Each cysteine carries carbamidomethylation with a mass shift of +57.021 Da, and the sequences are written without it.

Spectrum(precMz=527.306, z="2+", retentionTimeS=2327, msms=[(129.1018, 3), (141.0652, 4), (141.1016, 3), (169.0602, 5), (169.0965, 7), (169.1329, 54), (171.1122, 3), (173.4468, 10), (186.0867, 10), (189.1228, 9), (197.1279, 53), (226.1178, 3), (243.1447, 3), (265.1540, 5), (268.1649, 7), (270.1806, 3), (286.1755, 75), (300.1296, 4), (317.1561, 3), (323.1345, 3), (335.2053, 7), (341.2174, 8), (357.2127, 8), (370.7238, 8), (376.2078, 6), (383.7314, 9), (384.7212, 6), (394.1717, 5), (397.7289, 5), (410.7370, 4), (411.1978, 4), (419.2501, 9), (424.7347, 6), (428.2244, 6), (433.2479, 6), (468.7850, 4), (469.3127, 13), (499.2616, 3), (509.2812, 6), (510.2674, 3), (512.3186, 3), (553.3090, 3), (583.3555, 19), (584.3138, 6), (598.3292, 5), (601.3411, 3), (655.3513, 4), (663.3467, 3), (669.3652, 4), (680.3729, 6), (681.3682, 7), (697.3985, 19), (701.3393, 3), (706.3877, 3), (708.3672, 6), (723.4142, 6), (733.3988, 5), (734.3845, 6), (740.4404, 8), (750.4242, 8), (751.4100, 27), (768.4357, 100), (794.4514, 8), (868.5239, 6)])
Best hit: ANNKVGLAPVA
P(correct): 0.99
Also possible: none close
Modifications: none
Formula: C46H80N14O14
Monoisotopic mass: 1052.5978 Da
Share of listed intensity explained: 72%
Backbone bonds with an ion: 7 of 10
From protein: Pepsin A (PGA, P00791)
Residues: 375-385
Protein's organism: Sus scrofa
Observed mass: 1052.597 Da
Order not fixed by the main ion series: A1-N2, V5-G6, V10-A11
Fragment matches: 189.1228 = y2, 286.1755 = y3, 357.2127 = y4, 868.5239 = y9, 186.0867 = b2, 300.1296 = b3, 428.2244 = b4, 584.3138 = b6, 697.3985 = b7, 768.4357 = b8, 384.7212 = b8++, 433.2479 = b9++, 171.1122 = y2-H2O, 268.1649 = y3-H2O, 169.0602 = b2-NH3, 411.1978 = b4-NH3, 509.2812 = b5-H2O, 510.2674 = b5-NH3, 680.3729 = b7-NH3, 750.4242 = b8-H2O, 751.4100 = b8-NH3, 376.2078 = b8-NH3++, 424.7347 = b9-NH3++, 740.4404 = a8, 141.1016 = int(AP-CO), 169.0965 = int(AP), 169.1329 = int(PV-CO), 197.1279 = int(PV), 243.1447 = int(NK), 270.1806 = int(VGL), 341.2174 = int(VGLA)

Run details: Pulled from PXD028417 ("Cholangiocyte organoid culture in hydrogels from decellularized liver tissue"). Sample from Homo sapiens. Lyophilized organoid/hydrogel samples extracted in 8 M urea, reduced, alkylated, trypsin digested, C18 desalted; nanoLC (PepMap C18, 2 h gradient) on Orbitrap Fusion, positive DDA with HCD. Sample details: run type: medium control; material: liver extracellular matrix hydrogel without cells; medium: human liver extracellular matrix hydrogel. Protease used: trypsin. Setup: Orbitrap Fusion, HCD.